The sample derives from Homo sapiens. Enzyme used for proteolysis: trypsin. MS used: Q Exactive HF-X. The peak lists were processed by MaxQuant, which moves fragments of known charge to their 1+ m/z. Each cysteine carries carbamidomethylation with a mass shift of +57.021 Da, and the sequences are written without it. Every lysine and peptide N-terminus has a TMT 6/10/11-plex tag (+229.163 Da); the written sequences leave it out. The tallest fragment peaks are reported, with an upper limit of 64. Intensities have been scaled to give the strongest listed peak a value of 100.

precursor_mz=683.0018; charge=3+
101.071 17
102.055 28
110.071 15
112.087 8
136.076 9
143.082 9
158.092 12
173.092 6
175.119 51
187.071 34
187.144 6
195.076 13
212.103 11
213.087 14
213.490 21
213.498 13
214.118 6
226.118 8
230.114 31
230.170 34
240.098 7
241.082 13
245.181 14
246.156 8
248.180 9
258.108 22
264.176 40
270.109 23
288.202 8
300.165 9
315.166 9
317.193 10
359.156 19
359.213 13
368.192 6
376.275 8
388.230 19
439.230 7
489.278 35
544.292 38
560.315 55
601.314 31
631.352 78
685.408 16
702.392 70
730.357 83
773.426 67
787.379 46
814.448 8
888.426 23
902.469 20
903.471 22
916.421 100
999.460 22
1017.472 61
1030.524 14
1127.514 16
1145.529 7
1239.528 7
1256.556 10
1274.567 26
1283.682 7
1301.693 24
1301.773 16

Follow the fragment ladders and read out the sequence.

In neutral form, the 3+ precursor at m/z 683.0018 has a mass of 2045.984 Da.

y ions, from the C-terminus, starting at water plus a proton (19.018):
y1 175.119: +156.101 = R
y2 246.156: +71.037 = A
y3 317.193: +71.037 = A
y4 388.230: +71.037 = A
y5 489.278: +101.048 = T
y6 560.315: +71.037 = A
y7 631.352: +71.037 = A
y8 702.392: +71.040 = A
y9 773.426: +71.034 = A
y10 902.469: +129.043 = E
y11 1030.524: +128.055 = Q
Remaining mass between the last y ion and MH+: 1016.47 = a gap, left open

Starting from a proton (1.007), the b series reads from the N-terminus:
b1 359.213: +358.206 = E with the terminal +229.16
b3 544.292: +185.079 = a mass that would fit A + N, or G + Q
b4 601.314: +57.022 = G
b5 730.357: +129.043 = E
b6 787.379: +57.022 = G
b7 916.421: +129.042 = E
b8 1017.472: +101.051 = T
b9 1145.529: +128.057 = Q
b10 1274.567: +129.038 = E

So far the sequence reads E<185.079>GEGETQEAAAATAAAR, with masses in place of the unread parts.

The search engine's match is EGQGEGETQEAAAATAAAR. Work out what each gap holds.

185.079 Da is GQ, whose residues add up to 185.080.
The whole peptide comes to 2045.982 Da, against 2045.984 measured.

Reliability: near certain
Annotation:
175.119: y1
246.156: y2
317.193: y3
388.230: y4
489.278: y5
560.315: y6
631.352: y7
702.392: y8
773.426: y9
902.469: y10
1030.524: y11
359.213: b1
544.292: b3
601.314: b4
730.357: b5
787.379: b6
916.421: b7
1017.472: b8
1145.529: b9
1274.567: b10
158.092: y1-NH3
300.165: y3-NH3
999.460: b8-H2O
1127.514: b9-H2O
1256.556: b10-H2O
888.426: a7
143.082: int AA
173.092: int AT
187.071: int GE
212.103: int TQ-H2O
214.118: int AAA
230.114: int TQ
240.098: int QE-H2O
258.108: int QE
315.166: int AAAT
359.156: int ETQ
101.071: imm. Q
102.055: imm. E
112.087: imm. R-NH3
230.170: cleaved tag
903.471: y10 iso1